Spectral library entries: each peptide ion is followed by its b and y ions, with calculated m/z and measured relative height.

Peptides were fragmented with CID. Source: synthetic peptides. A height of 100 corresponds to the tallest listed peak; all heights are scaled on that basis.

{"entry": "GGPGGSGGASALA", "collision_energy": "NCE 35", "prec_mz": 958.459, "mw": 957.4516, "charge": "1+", "mz_array": [413.178, 470.199, 527.221, 546.288, 598.258, 633.320, 685.290, 690.342, 756.327, 844.416, 869.411], "intensity_array": [5, 5, 7, 5, 7, 5, 12, 7, 31, 88, 100], "assignment": ["b6", "b7", "b8", "y7", "b9", "y8", "b10", "y9", "b11", "y11", "b12"]}

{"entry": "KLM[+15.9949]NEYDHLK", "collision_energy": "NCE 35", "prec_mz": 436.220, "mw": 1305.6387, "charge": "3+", "mz_array": [130.602, 147.113, 199.132, 242.186, 252.136, 256.645, 260.197, 316.657, 338.177, 389.222, 397.256, 398.189, 459.719, 503.265, 512.283, 524.232, 533.237, 580.774, 589.779, 632.307, 675.346, 804.389, 910.398, 918.432], "intensity_array": [6, 10, 19, 10, 3, 6, 17, 11, 60, 13, 27, 7, 6, 20, 100, 40, 23, 41, 83, 56, 76, 3, 7, 4], "assignment": ["y2^2+", "y1", "y3^2+", "b2", "b4^2+", "y4^2+", "y2", "b5^2+", "y5^2+", "b3", "y3", "b6^2+", "y7^2+", "b4", "y4", "b8^2+", "y8^2+", "b9^2+", "y9^2+", "b5", "y5", "y6", "b7", "y7"]}

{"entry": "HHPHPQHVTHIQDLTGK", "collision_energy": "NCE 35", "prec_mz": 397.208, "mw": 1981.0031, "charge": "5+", "mz_array": [147.113, 186.593, 204.134, 255.122, 275.125, 291.141, 303.648, 305.182, 324.163, 331.179, 367.678, 371.208, 372.178, 387.721, 403.532, 416.895, 418.266, 436.207, 441.227, 456.251, 459.581, 483.913, 485.741, 491.932, 506.775, 509.237, 522.255, 533.293, 536.265, 537.618, 556.309, 559.950, 604.795, 624.838, 661.352], "intensity_array": [3, 2, 4, 8, 16, 6, 1, 24, 3, 2, 4, 5, 2, 26, 8, 2, 4, 17, 8, 3, 4, 5, 12, 37, 9, 6, 100, 14, 4, 3, 8, 9, 5, 3, 4], "assignment": ["y1", "b3^2+", "y2", "b4^2+", "b2", "b7^3+", "b5^2+", "y3", "b8^3+", "y6^2+", "b6^2+", "y10^3+", "b3", "y7^2+", "b10^3+", "y11^3+", "y4", "b7^2+", "b11^3+", "y8^2+", "y12^3+", "b12^3+", "b8^2+", "y13^3+", "y9^2+", "b4", "b13^3+", "y5", "b9^2+", "y14^3+", "y10^2+", "b14^3+", "b10^2+", "y11^2+", "y6"]}

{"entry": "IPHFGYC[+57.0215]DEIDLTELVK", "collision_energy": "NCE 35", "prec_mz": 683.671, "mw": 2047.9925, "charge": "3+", "mz_array": [211.144, 244.658, 246.181, 348.203, 351.723, 358.182, 359.265, 409.237, 438.197, 465.779, 488.308, 495.271, 530.300, 552.293, 560.232, 587.814, 589.356, 616.774, 667.829, 674.287, 702.440, 715.356, 730.829, 749.361, 777.871, 781.353, 817.467, 845.875, 851.406, 875.387, 902.417, 930.551, 951.951, 968.461, 990.414, 1059.593, 1119.456, 1174.620, 1232.541, 1347.567], "intensity_array": [2, 3, 2, 2, 1, 4, 4, 4, 3, 10, 10, 10, 2, 6, 55, 8, 43, 48, 11, 79, 19, 6, 9, 1, 3, 10, 100, 11, 4, 6, 14, 24, 19, 3, 4, 4, 27, 5, 2, 2], "assignment": ["b2", "y4^2+", "y2", "b3", "y6^2+", "b6^2+", "y3", "y7^2+", "b7^2+", "y8^2+", "y4", "b4", "y9^2+", "b5", "b9^2+", "y10^2+", "y5", "b10^2+", "y11^2+", "b11^2+", "y6", "b6", "b12^2+", "y12^2+", "y13^2+", "b13^2+", "y7", "b14^2+", "y14^2+", "b7", "b15^2+", "y8", "b16^2+", "y16^2+", "b8", "y9", "b9", "y10", "b10", "b11"]}